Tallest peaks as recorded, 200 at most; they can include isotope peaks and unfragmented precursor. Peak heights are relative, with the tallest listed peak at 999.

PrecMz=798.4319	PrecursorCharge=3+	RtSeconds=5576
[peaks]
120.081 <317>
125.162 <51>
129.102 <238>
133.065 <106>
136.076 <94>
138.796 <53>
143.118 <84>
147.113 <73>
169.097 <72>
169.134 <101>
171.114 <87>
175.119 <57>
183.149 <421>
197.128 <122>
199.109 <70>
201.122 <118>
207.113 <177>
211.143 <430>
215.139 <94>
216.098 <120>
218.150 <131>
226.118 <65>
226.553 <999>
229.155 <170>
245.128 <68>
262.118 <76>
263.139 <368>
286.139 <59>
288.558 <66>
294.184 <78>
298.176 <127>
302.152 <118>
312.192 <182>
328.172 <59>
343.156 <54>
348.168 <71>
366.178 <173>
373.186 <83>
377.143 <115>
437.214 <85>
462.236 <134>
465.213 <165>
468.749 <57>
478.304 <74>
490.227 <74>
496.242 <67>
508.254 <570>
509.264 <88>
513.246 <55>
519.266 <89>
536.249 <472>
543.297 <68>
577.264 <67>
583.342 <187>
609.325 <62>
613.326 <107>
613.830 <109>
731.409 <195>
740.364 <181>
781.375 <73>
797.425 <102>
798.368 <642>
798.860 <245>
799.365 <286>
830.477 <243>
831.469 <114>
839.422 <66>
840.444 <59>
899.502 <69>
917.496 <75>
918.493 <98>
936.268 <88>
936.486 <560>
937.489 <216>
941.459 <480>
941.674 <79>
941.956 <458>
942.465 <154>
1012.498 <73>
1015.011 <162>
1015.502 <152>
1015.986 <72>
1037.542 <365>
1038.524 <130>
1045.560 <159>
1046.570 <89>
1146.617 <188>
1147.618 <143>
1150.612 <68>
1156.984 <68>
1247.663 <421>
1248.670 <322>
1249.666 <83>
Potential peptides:
1. KLGFDLGVSQTPITPVMLYDAK	99%
Formula: C110H177N25O32S
Theoretical neutral mass: 2392.2712 Da
Mass error: +1.1 ppm
Intensity explained: 35%
Bonds covered: 14 of 21
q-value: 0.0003
Protein: 8-amino-7-ketopelargonate synthase (CBS1_05690, A0ABX5QS44)
Taxon: Fervidobacterium changbaicum
Neutral mass: 2392.274 Da
Order taken from the database: K1-G7, Y19-D20
What each peak is: 120.081 = imm F; 129.102 = y1-H2O; 136.076 = imm Y; 147.113 = y1; 201.122 = y2-NH3; 218.150 = y2; 286.139 = DLG internal; 298.176 = TPV internal; 312.192 = TPI internal; 468.749 = y8++; 496.242 = y4; 519.266 = y9++; 543.297 = b5-H2O; 609.325 = y5; 613.326 = b12-H2O++; 613.830 = b12-NH3++; 731.409 = b7; 740.364 = y6; 830.477 = b8; 839.422 = y7; 899.502 = b9-H2O; 917.496 = b9; 918.493 = y8-H2O; 936.486 = y8; 937.489 = y8 iso1; 1037.542 = y9; 1045.560 = b10; 1046.570 = b10 iso1; 1146.617 = b11; 1147.618 = b11 iso1; 1150.612 = y10; 1247.663 = y11; 1248.670 = y11 iso1; 1249.666 = y11 iso2

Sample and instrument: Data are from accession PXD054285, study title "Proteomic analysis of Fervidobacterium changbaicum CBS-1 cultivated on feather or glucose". Sampled organism(s): Fervidobacterium changbaicum. Experimental condition: strain: CBS-1; genome: CP026721. Proteolysis: trypsin. Spectrometer: Orbitrap Exploris 480.